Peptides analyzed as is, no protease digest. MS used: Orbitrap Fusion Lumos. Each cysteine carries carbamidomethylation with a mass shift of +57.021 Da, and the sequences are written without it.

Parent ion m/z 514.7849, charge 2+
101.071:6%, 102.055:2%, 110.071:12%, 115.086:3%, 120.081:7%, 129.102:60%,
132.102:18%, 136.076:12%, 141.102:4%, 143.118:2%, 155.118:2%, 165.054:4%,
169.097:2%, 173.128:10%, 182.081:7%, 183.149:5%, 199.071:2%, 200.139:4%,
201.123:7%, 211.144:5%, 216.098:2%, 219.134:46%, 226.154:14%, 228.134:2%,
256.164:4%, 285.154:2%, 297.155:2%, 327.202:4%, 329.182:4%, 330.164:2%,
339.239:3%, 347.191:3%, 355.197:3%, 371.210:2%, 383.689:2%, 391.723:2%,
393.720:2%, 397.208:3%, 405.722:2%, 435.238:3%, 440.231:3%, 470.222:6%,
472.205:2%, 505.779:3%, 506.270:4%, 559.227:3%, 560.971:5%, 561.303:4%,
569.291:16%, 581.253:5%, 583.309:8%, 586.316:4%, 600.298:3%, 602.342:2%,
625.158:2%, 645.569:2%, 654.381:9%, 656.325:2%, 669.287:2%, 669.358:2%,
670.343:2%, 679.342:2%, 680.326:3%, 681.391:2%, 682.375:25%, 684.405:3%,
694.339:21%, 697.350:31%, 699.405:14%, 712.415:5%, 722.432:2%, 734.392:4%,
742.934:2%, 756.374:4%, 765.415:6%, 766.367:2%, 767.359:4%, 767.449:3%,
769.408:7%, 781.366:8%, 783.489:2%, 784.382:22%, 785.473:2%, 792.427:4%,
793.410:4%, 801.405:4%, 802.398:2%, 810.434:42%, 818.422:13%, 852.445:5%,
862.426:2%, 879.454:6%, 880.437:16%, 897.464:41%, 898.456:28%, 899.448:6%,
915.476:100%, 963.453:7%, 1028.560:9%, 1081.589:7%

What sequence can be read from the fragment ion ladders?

Neutral precursor mass: 1027.555 Da, from m/z 514.7849 at charge 2+.

The y ladder begins at 19.018 (water plus a proton) and is read from the C-terminus:
y1 132.102: +113.084 = L/I
y2 219.134: +87.032 = S
y3 347.191: +128.057 = Q
y? 818.422: +471.231 = a gap (residues unknown)
y? 915.476: +97.054 = P
MH+ - last y ion: 113.09 = L/I

b series, N-terminal residue first, counted from a proton (1.007):
b2 211.144: +210.137 = a gap consistent with L/I + P
b3 339.239: +128.095 = K
b5 583.309: +244.070 = a gap consistent with D + E, or M(+15.99) + P
b6 682.375: +99.066 = V
b7 810.434: +128.059 = Q
b8 897.464: +87.030 = S
Delta (MH+ - H2O - last b): 113.09 = L/I

These steps get as far as LPK[244.070]VQSL, leaving the gaps open. L is written for L/I.

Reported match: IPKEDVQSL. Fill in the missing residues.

The gap of 244.070 is ED, calculated 244.070.
Whole peptide: calculated 1027.555 Da, measured 1027.555.

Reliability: firm
Marked peaks: {"imm. Q": 101.071, "imm. E": 102.055, "y1": 132.102, "a2": 183.149, "internal VQ-CO": 200.139, "y2-H2O": 201.123, "b2": 211.144, "internal QS": 216.098, "y2": 219.134, "internal PK": 226.154, "internal VQ": 228.134, "y3-H2O": 329.182, "y3-NH3": 330.164, "b3": 339.239, "y3": 347.191, "internal PKE": 355.197, "b7-NH3²⁺": 397.208, "b7²⁺": 405.722, "b8-H2O²⁺": 440.231, "internal PKED": 470.222, "internal EDVQ": 472.205, "p-H2O²⁺": 505.779, "p-NH3²⁺": 506.270, "internal PKEDV": 569.291, "b5": 583.309, "a6": 654.381, "b6": 682.375, "internal PKEDVQ": 697.350, "b7-H2O": 792.427, "b7-NH3": 793.410, "y7-NH3": 801.405, "b7": 810.434, "y7": 818.422, "b8-H2O": 879.454, "b8-NH3": 880.437, "b8": 897.464, "y8-NH3": 898.456, "y8": 915.476, "p": 1028.560}